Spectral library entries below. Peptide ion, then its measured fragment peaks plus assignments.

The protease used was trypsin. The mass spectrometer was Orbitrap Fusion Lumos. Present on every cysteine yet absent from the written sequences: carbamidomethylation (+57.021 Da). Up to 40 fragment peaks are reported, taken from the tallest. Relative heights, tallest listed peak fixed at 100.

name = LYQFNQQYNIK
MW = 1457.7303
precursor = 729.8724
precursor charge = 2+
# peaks
129.102|42% (y1-H2O)
130.086|17% (y1-NH3)
136.075|100% (Imm-Y)
147.112|36% (y1)
175.119|27%
187.107|16%
200.139|23%
201.123|15%
212.103|15%
229.118|14%
231.113|16%
243.108|14% (internal NQ)
249.159|81% (a2)
260.197|21% (y2)
262.085|22%
277.154|21% (b2)
292.130|22% (internal YQ)
298.139|15%
374.238|23% (y3)
405.211|16% (b3)
471.287|22%
537.302|34% (y4)
626.400|29%
776.396|14% (y6-NH3)
793.416|16% (y6)
802.358|47%
837.500|13%
890.440|13% (y7-NH3)
907.455|52% (y7)
985.473|35%
1001.544|15%
1016.495|16%
1037.495|14% (y8-NH3)
1043.489|19%
1054.530|67% (y8)
1132.592|18%
1164.577|33%
1165.560|27% (y9-NH3)
1182.581|22% (y9)
1329.703|34%
Match probability: 0.99

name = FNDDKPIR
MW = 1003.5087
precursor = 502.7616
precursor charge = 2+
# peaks
110.071|17%
120.080|76% (Imm-F)
129.102|48%
130.086|15%
147.113|47%
167.055|38%
175.119|42% (y1)
200.139|12%
215.139|19%
217.097|16%
227.175|12%
239.095|12%
242.186|10%
243.133|56%
258.145|20%
260.197|80%
262.118|11% (b2)
271.176|9% (y2-NH3)
276.156|18%
299.061|100%
344.976|26%
359.028|17%
385.255|65% (y3)
389.241|10%
415.036|34%
484.311|41%
485.269|11%
486.261|10%
489.175|12%
493.755|12% (precursor-H2O²⁺)
513.350|59% (y4)
628.376|32% (y5)
637.303|9%
743.402|78% (y6)
776.372|10%
840.417|29% (y7-NH3)
857.443|90% (y7)
868.411|21%
939.407|9%
987.487|18%
Match probability: 0.99

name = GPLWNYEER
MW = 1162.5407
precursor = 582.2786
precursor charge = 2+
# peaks
120.081|6%
127.087|17% (a2)
129.102|8%
136.076|7% (Imm-Y)
147.113|6%
155.082|38% (b2)
173.129|6%
175.119|16% (y1)
183.149|5%
197.128|6%
240.171|5% (a3)
268.166|8% (b3)
304.162|10% (y2)
317.176|10%
338.183|7%
433.205|6% (y3)
451.230|6%
549.271|4%
572.283|6%
572.823|5%
573.295|6%
596.268|13% (y4)
662.353|6%
693.290|10% (y5-NH3)
710.311|55% (y5)
719.351|13%
781.473|10%
807.384|9%
848.392|19%
857.436|11%
896.387|100% (y6)
901.420|6%
928.540|5%
958.431|5%
959.427|6%
976.453|7%
1009.474|44% (y7)
1063.482|12%
1080.564|9%
1106.528|5% (y8)
Match probability: 0.99

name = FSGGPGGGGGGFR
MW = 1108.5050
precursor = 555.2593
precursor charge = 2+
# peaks
120.080|24% (Imm-F)
129.102|6%
136.076|3%
147.112|4%
155.081|4% (internal GP)
173.128|4%
175.119|7% (y1)
197.128|2%
201.122|3%
207.113|10% (a2)
212.041|15%
215.139|2%
235.108|4% (b2)
236.040|14%
248.161|3%
262.149|3%
269.124|3% (internal GGPG)
274.119|5% (b3-H2O)
309.038|4%
310.023|11%
327.050|7%
493.250|3% (y5)
550.271|9% (y6)
607.293|21% (y7)
608.286|3%
625.293|3%
664.313|33% (y8)
738.397|2%
761.367|100% (y9)
818.386|20% (y10)
823.441|2%
847.468|3%
875.405|39% (y11)
908.439|2%
962.438|21% (y12)
972.426|3%
1016.439|6%
1034.437|8%
1075.484|3%
1091.504|12%
Match probability: 0.99